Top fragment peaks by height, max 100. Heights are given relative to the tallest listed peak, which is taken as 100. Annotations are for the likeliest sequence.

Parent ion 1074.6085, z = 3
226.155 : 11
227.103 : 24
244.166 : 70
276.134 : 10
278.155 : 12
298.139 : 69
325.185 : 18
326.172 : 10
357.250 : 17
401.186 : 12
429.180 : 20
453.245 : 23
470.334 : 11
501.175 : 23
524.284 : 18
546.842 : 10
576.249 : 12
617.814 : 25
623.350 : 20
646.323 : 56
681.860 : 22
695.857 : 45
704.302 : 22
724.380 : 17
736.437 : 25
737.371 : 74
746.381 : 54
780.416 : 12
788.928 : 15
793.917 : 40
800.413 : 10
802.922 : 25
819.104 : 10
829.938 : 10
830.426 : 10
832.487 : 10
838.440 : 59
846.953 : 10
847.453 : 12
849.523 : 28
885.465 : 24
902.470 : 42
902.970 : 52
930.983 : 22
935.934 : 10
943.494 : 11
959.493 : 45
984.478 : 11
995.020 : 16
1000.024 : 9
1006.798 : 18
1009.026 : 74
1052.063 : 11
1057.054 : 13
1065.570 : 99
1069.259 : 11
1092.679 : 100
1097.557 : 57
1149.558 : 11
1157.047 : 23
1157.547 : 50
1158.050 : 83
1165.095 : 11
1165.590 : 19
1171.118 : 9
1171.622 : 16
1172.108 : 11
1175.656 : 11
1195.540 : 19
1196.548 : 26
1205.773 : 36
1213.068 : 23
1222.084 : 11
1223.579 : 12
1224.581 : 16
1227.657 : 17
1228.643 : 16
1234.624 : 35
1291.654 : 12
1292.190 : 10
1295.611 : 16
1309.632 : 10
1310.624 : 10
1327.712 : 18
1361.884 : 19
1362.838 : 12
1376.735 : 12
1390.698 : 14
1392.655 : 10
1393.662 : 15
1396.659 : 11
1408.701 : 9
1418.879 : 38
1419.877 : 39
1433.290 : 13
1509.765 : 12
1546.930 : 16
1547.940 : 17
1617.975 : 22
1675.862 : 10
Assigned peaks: 244.166 = y(2) +PK, 357.250 = y(3) +L, 470.334 = y(4) +L, 1092.679 = y(10), 546.842 = y(10)++, 1418.879 = y(14), 1546.930 = y(15) +Q, 1617.975 = y(16) +A, 984.478 = b(8), 1097.557 = b(9) +L, 1234.624 = b(10) +H, 617.814 = b(10)++, 646.323 = b(11)++ +G, 1390.698 = b(12) +V, 695.857 = b(12)++, 746.381 = b(13)++ +T, 802.922 = b(14)++ +I, 1675.862 = b(15) +A, 838.440 = b(15)++, 902.470 = b(16)++ +Q, 930.983 = b(17)++ +G, 959.493 = b(18)++ +G, 1009.026 = b(19)++ +V, 1065.570 = b(20)++ +L, 1171.118 = b(22)++ +PN, 1227.657 = b(23)++ +I, 1376.735 = b(26)++ +QAV, 1433.290 = b(27)++ +L, 226.155 = y(2)-H2O, 737.371 = b(13)-H2O++, 793.917 = b(14)-H2O++, 1000.024 = b(19)-H2O++, 1057.054 = b(20)-NH3++, 325.185 = int. LPN, 453.245 = int. PNIQ, 524.284 = int. PNIQA, 623.350 = int. PNIQAV, 902.970 = b(16)++ isotope, 1171.622 = b(22)++ isotope, 1419.877 = y(14) isotope, 1547.940 = y(15) isotope
Plausible peptides:
* NDEELNRLLHGVTIAQGGVLPNIQAVLLPK (99%)
Molecular formula: C143H241N41O43; Bonds covered: 18 of 29; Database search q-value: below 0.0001; Observed mass: 3220.804 Da; Order not shown by the fragments: N1-L8, P21-N22, Q24-V26, P29-K30

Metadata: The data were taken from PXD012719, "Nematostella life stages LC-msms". Biological source: Nematostella vectensis. Proteins were proteolysed with trypsin. The instrument was Q Exactive, and the fragmentation method was HCD.